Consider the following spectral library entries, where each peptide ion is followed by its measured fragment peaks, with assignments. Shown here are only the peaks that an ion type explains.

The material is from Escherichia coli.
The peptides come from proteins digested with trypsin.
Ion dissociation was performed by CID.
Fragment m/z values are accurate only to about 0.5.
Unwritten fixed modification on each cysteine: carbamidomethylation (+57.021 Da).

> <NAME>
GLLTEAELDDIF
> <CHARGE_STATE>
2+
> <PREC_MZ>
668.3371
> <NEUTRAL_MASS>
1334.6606
m=659.49 h=100 precursor-H2O 2+
m=1170.65 h=41 b11
m=622.39 h=40 y5
m=585.39 h=38 b6
m=714.37 h=33 b7
m=751.34 h=23 y6
m=1171.59 h=17 b11 13C
m=827.51 h=14 b8
m=822.42 h=14 y7
m=942.52 h=13 b9
m=586.52 h=13 b6 13C
Reliability: 99%